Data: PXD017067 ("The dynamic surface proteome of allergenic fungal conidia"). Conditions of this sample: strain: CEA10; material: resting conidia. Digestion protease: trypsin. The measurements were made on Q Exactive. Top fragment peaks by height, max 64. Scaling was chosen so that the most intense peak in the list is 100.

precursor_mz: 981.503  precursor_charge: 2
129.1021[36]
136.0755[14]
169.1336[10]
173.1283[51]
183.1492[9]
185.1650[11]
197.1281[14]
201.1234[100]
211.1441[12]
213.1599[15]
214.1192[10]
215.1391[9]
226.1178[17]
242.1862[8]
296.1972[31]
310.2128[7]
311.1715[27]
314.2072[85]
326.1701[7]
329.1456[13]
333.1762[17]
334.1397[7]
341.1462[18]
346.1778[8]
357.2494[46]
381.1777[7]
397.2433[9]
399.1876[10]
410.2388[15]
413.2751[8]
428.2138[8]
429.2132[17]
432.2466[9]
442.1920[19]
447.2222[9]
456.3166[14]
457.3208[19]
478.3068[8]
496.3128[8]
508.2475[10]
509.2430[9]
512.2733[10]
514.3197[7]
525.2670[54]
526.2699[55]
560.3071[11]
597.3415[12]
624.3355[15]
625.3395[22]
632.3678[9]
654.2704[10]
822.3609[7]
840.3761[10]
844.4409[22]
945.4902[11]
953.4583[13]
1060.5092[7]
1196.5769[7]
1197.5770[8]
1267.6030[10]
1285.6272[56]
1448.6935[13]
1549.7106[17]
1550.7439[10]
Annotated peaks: 333.18 -> y3 +KDA; 632.37 -> y6 +SVI; 844.44 -> y8 +PD; 945.49 -> y9 +T; 1060.51 -> y10 +D; 1285.63 -> y12 +PQ; 1448.69 -> y13 +Y; 201.12 -> b2 +SI; 314.21 -> b3 +L; 413.28 -> b4 +V; 514.32 -> b5 +T; 1267.60 -> y12-H2O; 296.20 -> b3-H2O; 496.31 -> b5-H2O; 173.13 -> a2; 185.17 -> LV-CO internal; 213.16 -> LV internal; 226.12 -> PQ internal; 242.19 -> IK internal; 341.15 -> PQD internal; 399.19 -> PDSV internal; 442.19 -> PQDT internal; 512.27 -> PDSVI internal; 654.27 -> PQDTPD internal; 136.08 -> imm Y
Potential peptides:
1. SILVTYPQDTPDSVIKDA	0.98
Elemental formula: C87H140N20O31
Bonds covered: 10 of 17
Protein match: Uncharacterized protein (AFUA_1G07500, Q4WJ24)
Location: 19-36
Observed mass: 1960.991 Da
Peptide ends: one end was not made by the enzyme
Order not fixed by the main ion series: S1-I2, P7-Q8, P11-D12, S13-I15, K16-A18